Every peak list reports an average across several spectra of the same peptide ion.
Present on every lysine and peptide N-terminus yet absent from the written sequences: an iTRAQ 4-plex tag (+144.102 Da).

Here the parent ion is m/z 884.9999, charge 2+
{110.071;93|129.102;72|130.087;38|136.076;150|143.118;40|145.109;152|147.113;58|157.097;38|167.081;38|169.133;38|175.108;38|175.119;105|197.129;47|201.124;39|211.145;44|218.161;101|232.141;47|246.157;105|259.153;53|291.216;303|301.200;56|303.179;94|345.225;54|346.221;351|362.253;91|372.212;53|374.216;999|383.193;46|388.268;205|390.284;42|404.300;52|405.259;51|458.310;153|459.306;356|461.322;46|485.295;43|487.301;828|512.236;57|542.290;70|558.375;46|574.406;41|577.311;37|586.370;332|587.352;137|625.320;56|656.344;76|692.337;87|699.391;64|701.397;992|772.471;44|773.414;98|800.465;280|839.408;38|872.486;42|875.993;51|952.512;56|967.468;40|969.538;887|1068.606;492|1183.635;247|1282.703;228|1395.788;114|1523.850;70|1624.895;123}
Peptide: TGAIVDVPVGEELLGR - 0.99
Modifications: only the fixed ones
Elemental formula: C75[13C]3H133N20[15N]O25
Theoretical neutral mass: 1767.9852 Da
Matched intensity: 79%
Bond coverage: 14 of 15
Order not fixed by the main ion series: G10-E11
Ion assignments:
{110.071;93 <unassigned>|129.102;72 <internal VG-CO>|130.087;38 <unassigned>|136.076;150 <unassigned>|143.118;40 <unassigned>|145.109;152 <intact tag>|147.113;58 <unassigned>|157.097;38 <internal VG>|167.081;38 <unassigned>|169.133;38 <internal VP-CO>|175.108;38 <unassigned>|175.119;105 <y1>|197.129;47 <internal VP>|201.124;39 <unassigned>|211.145;44 <unassigned>|218.161;101 <a1>|232.141;47 <y2>|246.157;105 <b1>|259.153;53 <unassigned>|291.216;303 <unassigned>|301.200;56 <unassigned>|303.179;94 <b2>|345.225;54 <y3>|346.221;351 <a3>|362.253;91 <unassigned>|372.212;53 <unassigned>|374.216;999 <b3>|383.193;46 <internal PVGE>|388.268;205 <unassigned>|390.284;42 <unassigned>|404.300;52 <unassigned>|405.259;51 <unassigned>|458.310;153 <y4>|459.306;356 <a4>|461.322;46 <unassigned>|485.295;43 <unassigned>|487.301;828 <b4>|512.236;57 <internal PVGEE>|542.290;70 <unassigned>|558.375;46 <a5>|574.406;41 <unassigned>|577.311;37 <unassigned>|586.370;332 <b5>|587.352;137 <y5>|625.320;56 <internal PVGEEL>|656.344;76 <unassigned>|692.337;87 <unassigned>|699.391;64 <unassigned>|701.397;992 <b6>|772.471;44 <a7>|773.414;98 <y7>|800.465;280 <b7>|839.408;38 <unassigned>|872.486;42 <y8>|875.993;51 <p-H2O(2+)>|952.512;56 <y9-NH3>|967.468;40 <unassigned>|969.538;887 <y9>|1068.606;492 <y10>|1183.635;247 <y11>|1282.703;228 <y12>|1395.788;114 <y13>|1523.850;70 <y15>|1624.895;123 <unassigned>}

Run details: The origin of the sample is Plasmodium falciparum. These are HCD spectra.